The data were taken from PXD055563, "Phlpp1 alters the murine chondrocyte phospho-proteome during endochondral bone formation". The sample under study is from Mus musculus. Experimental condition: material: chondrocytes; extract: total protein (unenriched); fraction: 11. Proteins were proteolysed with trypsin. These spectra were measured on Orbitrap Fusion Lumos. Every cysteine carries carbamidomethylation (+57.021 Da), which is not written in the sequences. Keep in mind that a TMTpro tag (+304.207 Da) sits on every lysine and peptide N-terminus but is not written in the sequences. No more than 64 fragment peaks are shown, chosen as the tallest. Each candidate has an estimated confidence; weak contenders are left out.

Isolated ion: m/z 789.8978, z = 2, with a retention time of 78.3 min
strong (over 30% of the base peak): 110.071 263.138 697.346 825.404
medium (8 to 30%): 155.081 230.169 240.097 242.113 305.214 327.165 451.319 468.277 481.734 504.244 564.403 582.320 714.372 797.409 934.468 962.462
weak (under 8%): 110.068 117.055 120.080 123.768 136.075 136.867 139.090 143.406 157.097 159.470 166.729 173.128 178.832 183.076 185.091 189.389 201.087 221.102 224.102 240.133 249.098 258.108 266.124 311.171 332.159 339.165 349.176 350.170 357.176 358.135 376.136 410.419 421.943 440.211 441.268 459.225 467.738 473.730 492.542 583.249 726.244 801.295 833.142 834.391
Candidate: YNDQHIPGSPF
Confidence: 0.99
Mods: only the fixed ones
Calculated monoisotopic mass: 1577.7799 Da
Mass error: +0.7 ppm
Share of listed intensity explained: 69%
Cleavages seen: 8 of 10
Source protein: Filamin-A (Flna, Q8BTM8)
Position in protein: 1938-1948
Protein's organism: Mus musculus
Specificity: one end was not made by the enzyme
Residues whose order the peaks leave open: P7-G8, P10-F11
Labelled peaks: imm. H 110.071, imm. F 120.080, imm. Y 136.075, internal PG 155.081, internal SP-CO 157.097, internal SP 185.091, internal PGS-H2O 224.102, internal PGS 242.113, y2 263.138, internal QH 266.124, cleaved tag 305.214, y3-H2O 332.159, internal PGSP 339.165, y3 350.170, internal NDQ 358.135, b1 468.277, b5 2+ 481.734, y5 504.244, b2 582.320, b3 697.346, a4 797.409, b4 825.404, a5 934.468, b5 962.462